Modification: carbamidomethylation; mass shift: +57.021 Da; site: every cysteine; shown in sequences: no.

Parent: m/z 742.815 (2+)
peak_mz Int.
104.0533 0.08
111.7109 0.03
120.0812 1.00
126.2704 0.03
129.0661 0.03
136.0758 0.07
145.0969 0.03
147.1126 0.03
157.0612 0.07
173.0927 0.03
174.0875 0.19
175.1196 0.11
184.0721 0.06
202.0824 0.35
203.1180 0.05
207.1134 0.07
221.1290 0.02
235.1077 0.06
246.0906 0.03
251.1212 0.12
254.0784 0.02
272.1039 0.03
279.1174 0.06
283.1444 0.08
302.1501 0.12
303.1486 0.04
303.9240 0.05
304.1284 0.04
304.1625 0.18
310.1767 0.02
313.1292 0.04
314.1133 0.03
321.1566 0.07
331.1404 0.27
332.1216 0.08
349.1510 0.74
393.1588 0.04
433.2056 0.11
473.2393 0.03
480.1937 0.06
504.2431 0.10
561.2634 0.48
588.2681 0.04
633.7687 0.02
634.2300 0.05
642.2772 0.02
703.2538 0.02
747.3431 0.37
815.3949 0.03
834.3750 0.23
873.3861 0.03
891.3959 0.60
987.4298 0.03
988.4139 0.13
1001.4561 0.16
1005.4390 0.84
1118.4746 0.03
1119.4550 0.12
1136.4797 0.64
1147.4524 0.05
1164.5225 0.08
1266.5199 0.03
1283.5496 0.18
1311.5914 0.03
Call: NSFMNGSWGAEER (very high, 99%)
Modified residues: none
Protein: Galectin-4 (Lgals4, Q8K419)
Protein's organism: Mus musculus
Neutral mass: 1483.615 Da
Labelled peaks: 104.0533 (Imm-M), 120.0812 (Imm-F), 129.0661 (internal GA), 174.0875 (a2), 175.1196 (y1), 184.0721 (b2-H2O), 202.0824 (b2), 207.1134 (internal SF-CO), 235.1077 (internal SF), 246.0906 (internal MN), 251.1212 (internal FM-CO), 279.1174 (internal FM), 304.1625 (y2), 321.1566 (a3), 331.1404 (b3-H2O), 332.1216 (b3-NH3), 349.1510 (b3), 393.1588 (internal FMN), 433.2056 (y3), 480.1937 (b4), 504.2431 (y4), 561.2634 (y5), 633.7687 (y11-NH3 2+), 634.2300 (b6-NH3), 642.2772 (y11 2+), 747.3431 (y6), 834.3750 (y7), 873.3861 (y8-H2O), 891.3959 (y8), 987.4298 (y9-H2O), 988.4139 (y9-NH3), 1005.4390 (y9), 1118.4746 (y10-H2O), 1119.4550 (y10-NH3), 1136.4797 (y10), 1266.5199 (y11-NH3), 1283.5496 (y11)

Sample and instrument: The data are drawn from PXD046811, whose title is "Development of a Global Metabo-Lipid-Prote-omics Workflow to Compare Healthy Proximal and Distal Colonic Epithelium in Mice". The sample was taken from Mus musculus. Recorded for this sample: genotype: wild type; health: healthy. Enzymatic digestion was performed using trypsin. The mass spectrometer used was Q Exactive HF-X, with HCD as the fragmentation method.